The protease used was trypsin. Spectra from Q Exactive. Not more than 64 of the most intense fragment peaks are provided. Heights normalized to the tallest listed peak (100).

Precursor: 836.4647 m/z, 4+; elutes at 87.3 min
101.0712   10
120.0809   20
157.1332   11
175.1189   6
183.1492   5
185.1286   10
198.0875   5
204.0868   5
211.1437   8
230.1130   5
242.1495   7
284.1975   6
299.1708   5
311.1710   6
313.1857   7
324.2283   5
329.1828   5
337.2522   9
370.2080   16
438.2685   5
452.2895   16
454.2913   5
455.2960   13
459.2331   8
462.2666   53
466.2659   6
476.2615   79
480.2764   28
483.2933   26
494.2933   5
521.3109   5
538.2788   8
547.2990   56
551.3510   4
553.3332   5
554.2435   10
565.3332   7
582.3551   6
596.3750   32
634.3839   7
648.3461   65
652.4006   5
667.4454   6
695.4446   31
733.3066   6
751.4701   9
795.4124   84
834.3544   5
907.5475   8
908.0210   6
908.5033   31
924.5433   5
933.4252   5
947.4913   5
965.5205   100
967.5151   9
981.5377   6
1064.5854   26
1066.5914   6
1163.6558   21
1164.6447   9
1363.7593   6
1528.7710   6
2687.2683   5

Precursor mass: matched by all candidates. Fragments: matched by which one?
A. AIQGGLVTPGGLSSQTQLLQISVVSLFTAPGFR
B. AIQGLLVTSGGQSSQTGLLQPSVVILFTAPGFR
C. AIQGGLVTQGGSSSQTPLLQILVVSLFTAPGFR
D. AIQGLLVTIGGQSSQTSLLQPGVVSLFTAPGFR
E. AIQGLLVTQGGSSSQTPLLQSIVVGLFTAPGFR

Answer: E

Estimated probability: 0.99
Peak labels:
y9: 965.5205
y7: 795.4124
y4: 476.2615
y6: 648.3461
y5: 547.2990
b6: 596.3750
b7: 695.4446
y8: 908.5033
b5: 483.2933
y10: 1064.5854
y11: 1163.6558
F immonium: 120.0809
internal-PLLQ: 452.2895
b4: 370.2080
a5: 455.2960
a2: 157.1332
Q immonium: 101.0712
b2: 185.1286
y4-NH3: 459.2331
internal-PL: 211.1437
internal-IQ: 242.1495
b3: 313.1857
internal-VTQ-H2O: 311.1710
b5-NH3: 466.2659
a7: 667.4454
y13: 1363.7593
internal-GLL: 284.1975
y1: 175.1189
y17 2+: 908.0210
internal-PLL: 324.2283
internal-VTQ: 329.1828
internal-TQ: 230.1130
internal-PL-CO: 183.1492
internal-IQG: 299.1708
b9: 924.5433
internal-PLLQSI: 652.4006